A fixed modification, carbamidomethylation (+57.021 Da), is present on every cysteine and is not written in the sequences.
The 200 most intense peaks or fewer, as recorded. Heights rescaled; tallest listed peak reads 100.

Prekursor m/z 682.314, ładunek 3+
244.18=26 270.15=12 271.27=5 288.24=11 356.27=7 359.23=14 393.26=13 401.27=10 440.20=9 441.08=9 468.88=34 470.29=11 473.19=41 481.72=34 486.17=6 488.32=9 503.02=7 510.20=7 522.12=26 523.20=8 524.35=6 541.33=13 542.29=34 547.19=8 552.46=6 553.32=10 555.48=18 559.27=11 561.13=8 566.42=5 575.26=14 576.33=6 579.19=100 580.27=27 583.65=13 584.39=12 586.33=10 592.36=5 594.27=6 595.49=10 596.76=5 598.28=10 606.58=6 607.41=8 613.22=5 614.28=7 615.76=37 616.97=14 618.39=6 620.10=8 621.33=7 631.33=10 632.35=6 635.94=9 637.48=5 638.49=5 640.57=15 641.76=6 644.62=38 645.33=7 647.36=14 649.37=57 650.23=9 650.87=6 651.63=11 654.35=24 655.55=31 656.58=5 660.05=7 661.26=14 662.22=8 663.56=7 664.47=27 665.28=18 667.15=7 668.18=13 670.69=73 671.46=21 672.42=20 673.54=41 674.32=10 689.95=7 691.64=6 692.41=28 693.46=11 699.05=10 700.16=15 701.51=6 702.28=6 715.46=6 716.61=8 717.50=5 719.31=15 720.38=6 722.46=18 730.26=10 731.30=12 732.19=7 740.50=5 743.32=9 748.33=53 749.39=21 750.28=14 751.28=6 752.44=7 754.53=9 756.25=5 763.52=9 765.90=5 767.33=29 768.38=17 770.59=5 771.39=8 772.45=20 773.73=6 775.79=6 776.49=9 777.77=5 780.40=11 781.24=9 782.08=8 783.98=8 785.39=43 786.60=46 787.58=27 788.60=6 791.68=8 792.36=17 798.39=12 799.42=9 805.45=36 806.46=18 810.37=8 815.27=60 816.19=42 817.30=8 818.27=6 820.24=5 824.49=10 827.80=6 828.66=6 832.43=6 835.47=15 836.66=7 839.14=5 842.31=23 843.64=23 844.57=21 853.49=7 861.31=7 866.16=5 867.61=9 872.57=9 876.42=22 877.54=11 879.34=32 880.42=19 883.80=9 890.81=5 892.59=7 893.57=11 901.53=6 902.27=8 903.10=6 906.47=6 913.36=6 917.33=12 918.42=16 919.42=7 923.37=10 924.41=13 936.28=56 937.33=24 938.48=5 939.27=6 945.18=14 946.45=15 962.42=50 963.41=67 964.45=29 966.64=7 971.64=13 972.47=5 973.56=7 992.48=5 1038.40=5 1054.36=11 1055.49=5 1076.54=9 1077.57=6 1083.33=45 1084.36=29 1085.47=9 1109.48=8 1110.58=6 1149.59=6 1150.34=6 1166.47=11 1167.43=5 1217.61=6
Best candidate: QDEIYVMGFFDNLNDPK
Certainty: very strong, 99%
Formula: C92H133N21O30S | Monoisotopic mass: 2043.9248 Da | Bonds covered: 11 of 16 | Stretches of unproven order: Q1-I4, D15-K17
Marked peaks:
- 815.27: y7
- 649.37: y11++
- 936.28: b8
- 748.33: b6
- 962.42: y8
- 786.60: b13++
- 1083.33: b9
- 473.19: y4
- 673.54: b11++
- 615.76: b10++
- 542.29: b9++
- 468.88: b8++
- 481.72: y8++
- 879.34: b7
- 1084.36: b9 isotope
- 937.33: b8 isotope
- 749.39: b6 isotope
- 880.42: b7 isotope
- 555.48: y9++
- 359.23: y3
- 583.65: y10++
- 731.30: b6-NH3
- 1166.47: y10
- 780.40: y13++
- 586.33: y5
- 730.26: b6-H2O or b12++
- 699.05: y12++
- 1109.48: y9
- 861.31: b7-H2O
- 732.19: b6-NH3 isotope
- 1110.58: y9 isotope
- 486.17: b4
- 1167.43: y10 isotope

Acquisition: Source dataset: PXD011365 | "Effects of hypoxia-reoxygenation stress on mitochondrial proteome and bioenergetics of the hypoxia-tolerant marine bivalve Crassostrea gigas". The origin of the sample is Magallana gigas. Recorded for this sample: material: gill mitochondria; extract: phosphoprotein-enriched mitochondrial proteins. The peptides result from digestion with trypsin. Fragment m/z values are accurate only to about 0.5.